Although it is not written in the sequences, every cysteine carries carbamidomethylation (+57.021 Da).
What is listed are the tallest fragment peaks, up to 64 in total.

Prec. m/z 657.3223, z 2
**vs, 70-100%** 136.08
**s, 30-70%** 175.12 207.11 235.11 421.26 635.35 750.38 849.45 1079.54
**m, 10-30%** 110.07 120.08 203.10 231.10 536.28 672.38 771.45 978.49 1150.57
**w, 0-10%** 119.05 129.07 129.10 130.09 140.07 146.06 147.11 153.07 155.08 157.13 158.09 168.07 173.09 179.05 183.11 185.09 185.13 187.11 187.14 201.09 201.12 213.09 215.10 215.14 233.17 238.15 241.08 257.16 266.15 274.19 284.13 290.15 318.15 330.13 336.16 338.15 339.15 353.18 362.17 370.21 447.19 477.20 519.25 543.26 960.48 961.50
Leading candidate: YATEVDVDFVR
Confidence: firm
Modifications: none
Formula: C59H88N14O20
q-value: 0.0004
Measured neutral mass: 1312.630 Da
Peptide ends: one end was not made by the enzyme
Identified fragments:
120.08	imm(F)
136.08	imm(Y)
155.08	int. AT-H2O
158.09	y1-NH3+
173.09	int. AT
175.12	y1+
187.11	int. VD-CO
203.10	int. TE-CO
207.11	a2+
213.09	int. TE-H2O
215.10	int. VD
231.10	int. TE
235.11	b2+
257.16	y2-NH3+
274.19	y2+
318.15	b3-H2O+
330.13	int. DVD
336.16	b3+
362.17	int. VDF
421.26	y3+
447.19	b4-H2O+
477.20	int. DVDF
519.25	y4-NH3+
536.28	y4+
635.35	y5+
750.38	y6+
849.45	y7+
960.48	y8-H2O+
978.49	y8+
1079.54	y9+
1150.57	y10+

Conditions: Species in the dataset: Spodoptera frugiperda and Trichoplusia ni. Experimental condition: strain: Sf21; material: cells; extract: tryptic peptides, high pH reversed-phase prefractionated; method: MaxQuant Andromeda peak list, HCD FTMS. Protease: trypsin. The software merged each recognised isotope cluster into one peak at charge 1.